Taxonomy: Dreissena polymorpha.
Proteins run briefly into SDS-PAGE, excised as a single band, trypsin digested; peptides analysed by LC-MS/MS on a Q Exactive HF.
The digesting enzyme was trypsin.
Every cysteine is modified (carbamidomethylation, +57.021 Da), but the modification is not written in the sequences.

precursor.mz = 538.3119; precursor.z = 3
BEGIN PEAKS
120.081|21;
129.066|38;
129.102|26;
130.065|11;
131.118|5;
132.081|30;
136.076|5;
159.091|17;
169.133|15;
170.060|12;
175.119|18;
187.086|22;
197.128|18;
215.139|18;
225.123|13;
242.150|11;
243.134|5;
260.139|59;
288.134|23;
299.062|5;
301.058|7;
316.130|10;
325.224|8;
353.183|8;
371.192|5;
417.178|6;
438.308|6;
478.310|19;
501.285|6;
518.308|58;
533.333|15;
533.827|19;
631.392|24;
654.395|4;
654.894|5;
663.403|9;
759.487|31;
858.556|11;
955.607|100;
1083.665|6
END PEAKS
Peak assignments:
175.119  y(1) +R
518.308  y(4) +PFV
631.392  y(5) +L
759.487  y(6) +K
858.556  y(7) +V
955.607  y(8) +P
478.310  y(8) 2+
1083.665  y(9) +Q
663.403  y(11) 2+ +EL
288.134  b(2) +TW
417.178  b(3) +E
501.285  y(4)-NH3
533.827  y(9)-NH3 2+
654.395  y(11)-H2O 2+
654.894  y(11)-NH3 2+
260.139  a(2)
169.133  PV-CO internal
197.128  PV internal
215.139  EL-CO internal
225.123  EL-H2O internal
242.150  LQ internal
243.134  EL internal
316.130  WE internal
325.224  PVK internal
353.183  ELQ-H2O internal
371.192  ELQ internal
438.308  PVKL internal
120.081  F immonium
159.091  W immonium
Leading candidate: TWELQPVKLPFVR 0.99
Mods: none
Share of listed intensity explained: 76%
Bonds covered: 9 of 12
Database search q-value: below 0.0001
Protein match: Speckle targeted PIP5K1A-regulated poly(A) polymerase (DPMN_106336, A0A9D4K4Y5)
Organism: Dreissena polymorpha
Precursor neutral mass: 1611.914 Da
Stretches of unproven order: T1-W2, P10-V12